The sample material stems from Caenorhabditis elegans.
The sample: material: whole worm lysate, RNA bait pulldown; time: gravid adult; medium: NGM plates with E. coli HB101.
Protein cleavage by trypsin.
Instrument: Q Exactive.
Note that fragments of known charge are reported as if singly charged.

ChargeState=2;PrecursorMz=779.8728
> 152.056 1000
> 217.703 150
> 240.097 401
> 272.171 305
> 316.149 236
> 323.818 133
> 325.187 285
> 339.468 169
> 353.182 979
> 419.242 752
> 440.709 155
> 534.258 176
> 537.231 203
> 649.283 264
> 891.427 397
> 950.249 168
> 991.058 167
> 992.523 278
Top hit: [-17.0265]-QQISDLLEDDFPR - very high, 99%
Mods: cyclisation to pyroglutamate on the N-terminus
Molecular formula: C68H103N17O25
Precursor error: -0.0 ppm
Matched intensity: 64%
Bond coverage: 7 of 12
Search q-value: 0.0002
Source protein: GST_C_6 domain-containing protein (C25H3.7, Q8MQC1)
Position in protein: 244-256
Species: Caenorhabditis elegans
Peaks accounted for: 240.097 = b_2 | 272.171 = y_2 | 316.149 = int. ISD | 325.187 = a_3 | 353.182 = b_3 | 419.242 = y_3 | 534.258 = y_4 | 537.231 = b_5-H2O | 649.283 = y_5 | 891.427 = y_7